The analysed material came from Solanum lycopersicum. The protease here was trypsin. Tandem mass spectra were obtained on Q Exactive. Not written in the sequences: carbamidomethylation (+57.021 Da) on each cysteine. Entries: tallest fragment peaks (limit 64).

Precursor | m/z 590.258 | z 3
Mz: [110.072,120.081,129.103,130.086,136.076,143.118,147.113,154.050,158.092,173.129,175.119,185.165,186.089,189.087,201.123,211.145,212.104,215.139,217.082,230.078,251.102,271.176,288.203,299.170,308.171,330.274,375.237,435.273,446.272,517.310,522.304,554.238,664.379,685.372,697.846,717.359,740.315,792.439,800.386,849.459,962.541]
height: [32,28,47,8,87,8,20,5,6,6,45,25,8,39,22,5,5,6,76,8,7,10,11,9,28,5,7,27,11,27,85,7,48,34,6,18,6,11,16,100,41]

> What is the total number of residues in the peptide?
15 residues in total.

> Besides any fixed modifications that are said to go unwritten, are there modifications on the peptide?
Modifications to report: none.

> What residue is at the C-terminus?
Arginine, i.e. R.

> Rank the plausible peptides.
GIHMDEGDNDYSFLR
Match probability: 99%

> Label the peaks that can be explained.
[(110.07, "imm. H"), (120.08, "imm. F"), (136.08, "imm. Y"), (143.12, "a2"), (158.09, "y1-NH3"), (175.12, "y1"), (230.08, "int(DN)"), (251.10, "int(YS)"), (271.18, "y2-NH3"), (288.20, "y2"), (308.17, "b3"), (435.27, "y3"), (522.30, "y4"), (554.24, "b5"), (685.37, "y5"), (740.32, "b7"), (800.39, "y6")]